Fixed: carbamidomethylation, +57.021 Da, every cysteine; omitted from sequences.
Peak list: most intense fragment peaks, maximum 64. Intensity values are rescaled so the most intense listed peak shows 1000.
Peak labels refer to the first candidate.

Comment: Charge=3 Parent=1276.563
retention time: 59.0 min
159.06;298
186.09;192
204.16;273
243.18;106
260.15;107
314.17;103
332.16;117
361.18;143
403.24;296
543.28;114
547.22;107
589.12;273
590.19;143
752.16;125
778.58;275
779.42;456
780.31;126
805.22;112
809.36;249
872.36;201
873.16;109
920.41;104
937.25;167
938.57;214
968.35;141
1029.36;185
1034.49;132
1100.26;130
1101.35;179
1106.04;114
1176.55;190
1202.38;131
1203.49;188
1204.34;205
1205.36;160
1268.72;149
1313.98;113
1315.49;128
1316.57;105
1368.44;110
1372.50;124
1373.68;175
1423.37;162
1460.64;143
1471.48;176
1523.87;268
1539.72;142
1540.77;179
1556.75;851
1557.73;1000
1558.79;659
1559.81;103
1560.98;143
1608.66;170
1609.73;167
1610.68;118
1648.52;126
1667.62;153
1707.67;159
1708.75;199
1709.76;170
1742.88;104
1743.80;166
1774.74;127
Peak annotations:
- 204.16: y_2+ +GK
- 332.16: y_3+ +Q
- 403.24: y_4+ +A
- 809.36: y_7+ +GYW
- 1315.49: y_11+
- 1372.50: y_12+ +G
- 1556.75: y_14+ +PS
- 1742.88: y_15+ +W
- 186.09: b_2+ +GQ
- 243.18: b_3+ +G
- 1608.66: b_15+
- 1707.67: b_16+ +V
- 1313.98: b_25++
- 314.17: y_3-H2O+
- 920.41: y_8-NH3+
- 1539.72: y_14-NH3+
- 1034.49: b_20-H2O++
- 159.06: imm W
- 1316.57: y_11+ iso1
- 1557.73: y_14+ iso1
- 1609.73: b_15+ iso1
- 1708.75: b_16+ iso1
Proposed peptide: GQGEYSGSWSHGFEVVGGYTWPSGNTYQGYWAQGK [very high, 99%]
Modified residues: none; Chemical formula: C175H231N45O54; Monoisotopic mass: 3826.6713 Da; Share of listed intensity explained: 41%; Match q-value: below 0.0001; Protein's organism: Homo sapiens

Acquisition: The study covers Homo sapiens and Human coronavirus OC43. Recorded for this sample: strain: HEK293; material: cells. Digestion enzyme: trypsin. Instrument = Orbitrap Fusion Lumos; fragmentation = HCD. Low-resolution MS/MS; allow 0.5 m/z on fragment masses.